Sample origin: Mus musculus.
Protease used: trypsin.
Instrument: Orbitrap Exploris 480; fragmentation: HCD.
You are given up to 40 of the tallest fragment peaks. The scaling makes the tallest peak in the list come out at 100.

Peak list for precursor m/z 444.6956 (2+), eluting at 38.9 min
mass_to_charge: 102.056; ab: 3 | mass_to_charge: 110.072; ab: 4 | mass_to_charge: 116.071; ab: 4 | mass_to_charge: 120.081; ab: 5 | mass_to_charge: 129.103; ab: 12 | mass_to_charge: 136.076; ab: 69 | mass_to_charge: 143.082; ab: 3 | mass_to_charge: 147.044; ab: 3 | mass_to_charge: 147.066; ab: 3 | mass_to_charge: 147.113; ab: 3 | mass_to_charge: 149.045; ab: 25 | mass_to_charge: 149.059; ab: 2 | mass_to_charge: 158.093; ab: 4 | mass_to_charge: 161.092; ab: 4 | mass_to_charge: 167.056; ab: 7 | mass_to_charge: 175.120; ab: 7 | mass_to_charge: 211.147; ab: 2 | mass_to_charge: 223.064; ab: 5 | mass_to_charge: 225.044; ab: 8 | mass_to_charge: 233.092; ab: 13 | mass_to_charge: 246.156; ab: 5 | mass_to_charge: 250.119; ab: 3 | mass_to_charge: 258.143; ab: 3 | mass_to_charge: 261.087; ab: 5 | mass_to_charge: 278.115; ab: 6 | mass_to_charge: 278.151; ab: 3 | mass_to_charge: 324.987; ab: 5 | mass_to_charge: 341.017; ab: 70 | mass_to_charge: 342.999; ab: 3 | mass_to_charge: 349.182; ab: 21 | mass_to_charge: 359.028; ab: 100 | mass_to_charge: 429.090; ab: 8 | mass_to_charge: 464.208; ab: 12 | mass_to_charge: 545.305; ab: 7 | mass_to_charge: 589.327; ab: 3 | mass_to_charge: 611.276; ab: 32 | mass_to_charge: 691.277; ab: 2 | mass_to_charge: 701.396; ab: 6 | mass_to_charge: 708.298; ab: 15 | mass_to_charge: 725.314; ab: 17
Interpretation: YNFDSSR
Posterior probability: 99%
Modifications: none | Elemental formula: C38H53N11O14 | Calculated monoisotopic mass: 887.3773 Da | Mass error: -0.8 ppm | Explained intensity: 38% | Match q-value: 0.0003 | Protein's organism: Mus musculus | Order not shown by the fragments: none
Matched peaks: 120.081: imm(F), 136.076: imm(Y), 158.093: y1-NH3, 175.120: y1, 250.119: a2, 261.087: b2-NH3, 278.115: b2, 349.182: y3, 464.208: y4, 611.276: y5, 708.298: y6-NH3, 725.314: y6